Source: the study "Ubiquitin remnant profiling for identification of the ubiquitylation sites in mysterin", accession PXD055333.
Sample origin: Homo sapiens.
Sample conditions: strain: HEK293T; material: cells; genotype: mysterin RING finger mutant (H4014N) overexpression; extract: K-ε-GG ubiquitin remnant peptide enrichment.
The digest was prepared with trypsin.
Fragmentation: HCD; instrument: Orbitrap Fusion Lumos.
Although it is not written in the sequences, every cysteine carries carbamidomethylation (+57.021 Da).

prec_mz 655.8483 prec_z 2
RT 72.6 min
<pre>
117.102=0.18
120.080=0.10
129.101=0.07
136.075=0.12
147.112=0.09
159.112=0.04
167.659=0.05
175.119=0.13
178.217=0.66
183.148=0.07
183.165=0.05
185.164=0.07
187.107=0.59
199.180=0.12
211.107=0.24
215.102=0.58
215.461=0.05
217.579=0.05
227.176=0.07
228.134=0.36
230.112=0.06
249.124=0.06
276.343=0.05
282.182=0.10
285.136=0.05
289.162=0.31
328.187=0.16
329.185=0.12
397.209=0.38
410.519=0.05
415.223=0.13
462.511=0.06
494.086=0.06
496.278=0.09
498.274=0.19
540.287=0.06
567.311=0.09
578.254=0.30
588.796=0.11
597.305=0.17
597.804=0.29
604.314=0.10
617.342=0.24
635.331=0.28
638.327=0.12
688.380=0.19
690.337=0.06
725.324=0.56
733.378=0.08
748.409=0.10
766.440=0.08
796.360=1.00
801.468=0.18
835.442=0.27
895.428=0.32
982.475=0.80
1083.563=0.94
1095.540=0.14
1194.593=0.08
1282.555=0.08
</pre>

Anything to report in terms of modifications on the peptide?
No, none to report.

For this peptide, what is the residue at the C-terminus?
Lysine, symbol K.

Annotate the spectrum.
imm(F) = 120.080, y1-H2O+ = 129.101, y1+ = 147.112, b2-NH3+ = 211.107, b2+ = 228.134, b3+ = 329.185, y4+ = 498.274, y10-H2O++ = 597.305, y10-NH3++ = 597.804, y5+ = 635.331, y6+ = 748.409, y7+ = 835.442, y9+ = 1083.563, y10-NH3+ = 1194.593

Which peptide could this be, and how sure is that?
1. VQTFSIHFGFK (confident)
Further peaks fit a co-eluting peptide: DVLSVAFSSDNR [z=2] - y1+ = 175.119, b2+ = 215.102, y2+ = 289.162, b3+ = 328.187, y5+ = 578.254, y6+ = 725.324, y7+ = 796.360, y8+ = 895.428, y10+ = 1095.540